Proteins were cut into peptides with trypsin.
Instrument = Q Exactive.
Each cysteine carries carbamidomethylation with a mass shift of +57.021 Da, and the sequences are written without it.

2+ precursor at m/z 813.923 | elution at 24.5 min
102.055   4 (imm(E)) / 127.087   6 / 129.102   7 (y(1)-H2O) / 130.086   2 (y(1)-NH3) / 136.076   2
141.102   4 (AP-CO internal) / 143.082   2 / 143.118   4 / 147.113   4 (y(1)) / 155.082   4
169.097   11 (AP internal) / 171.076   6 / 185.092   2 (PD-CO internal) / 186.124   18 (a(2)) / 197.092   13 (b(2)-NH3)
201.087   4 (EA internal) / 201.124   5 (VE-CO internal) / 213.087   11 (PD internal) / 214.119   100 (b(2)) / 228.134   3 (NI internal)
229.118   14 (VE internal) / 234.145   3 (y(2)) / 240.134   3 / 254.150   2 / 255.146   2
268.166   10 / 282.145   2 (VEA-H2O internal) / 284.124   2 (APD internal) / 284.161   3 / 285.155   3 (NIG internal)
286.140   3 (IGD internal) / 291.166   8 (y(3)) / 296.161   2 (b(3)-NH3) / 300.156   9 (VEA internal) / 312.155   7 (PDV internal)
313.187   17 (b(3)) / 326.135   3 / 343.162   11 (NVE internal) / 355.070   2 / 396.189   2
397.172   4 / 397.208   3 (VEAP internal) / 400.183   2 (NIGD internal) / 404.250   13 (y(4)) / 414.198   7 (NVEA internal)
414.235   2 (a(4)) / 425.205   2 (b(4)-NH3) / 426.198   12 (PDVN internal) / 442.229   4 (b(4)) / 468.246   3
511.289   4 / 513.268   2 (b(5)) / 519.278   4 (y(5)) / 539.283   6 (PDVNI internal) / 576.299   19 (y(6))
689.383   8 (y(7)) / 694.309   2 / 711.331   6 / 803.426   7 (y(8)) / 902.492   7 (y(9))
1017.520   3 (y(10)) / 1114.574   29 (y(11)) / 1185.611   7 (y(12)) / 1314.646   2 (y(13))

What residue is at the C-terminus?
K = lysine.

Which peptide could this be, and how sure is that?
VNVEAPDVNIGDLGSK, almost certain

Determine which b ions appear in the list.
b2, b3, b4 and b5.

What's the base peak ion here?
The m/z 214.119 peak is b(2), meaning the first 2 residues (VN), charge 1+.